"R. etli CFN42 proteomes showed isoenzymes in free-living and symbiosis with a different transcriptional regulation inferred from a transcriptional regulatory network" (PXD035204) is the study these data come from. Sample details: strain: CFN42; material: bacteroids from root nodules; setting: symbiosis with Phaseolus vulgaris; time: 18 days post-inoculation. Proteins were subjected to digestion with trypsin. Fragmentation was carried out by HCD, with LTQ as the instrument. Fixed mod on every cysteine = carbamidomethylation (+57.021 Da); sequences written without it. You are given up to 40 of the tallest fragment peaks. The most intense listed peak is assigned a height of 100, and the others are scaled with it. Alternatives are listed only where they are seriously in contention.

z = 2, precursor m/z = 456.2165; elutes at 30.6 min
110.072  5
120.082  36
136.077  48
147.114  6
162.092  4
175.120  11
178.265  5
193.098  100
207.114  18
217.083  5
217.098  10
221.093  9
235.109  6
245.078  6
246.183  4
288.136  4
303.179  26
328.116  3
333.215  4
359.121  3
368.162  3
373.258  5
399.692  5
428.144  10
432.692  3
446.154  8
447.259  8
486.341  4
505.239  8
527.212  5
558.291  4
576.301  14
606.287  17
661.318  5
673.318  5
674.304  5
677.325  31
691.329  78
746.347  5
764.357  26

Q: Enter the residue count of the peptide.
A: Peptide length = 8 residues.

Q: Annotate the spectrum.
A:
| m/z | ion |
|---|---|
| 175.120 | y1 |
| 303.179 | y2 |
| 505.239 | y4 |
| 606.287 | y5 |
| 677.325 | y6 |
| 764.357 | y7 |
| 235.109 | b2 |
| 746.347 | y7-18 |
| 217.098 | b2-18 |
| 288.136 | b3-18 |
| 207.114 | a2 |
| 120.082 | imm(F) |

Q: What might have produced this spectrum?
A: FSATSDQR
Estimated probability: 0.99

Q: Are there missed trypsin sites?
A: No missed sites.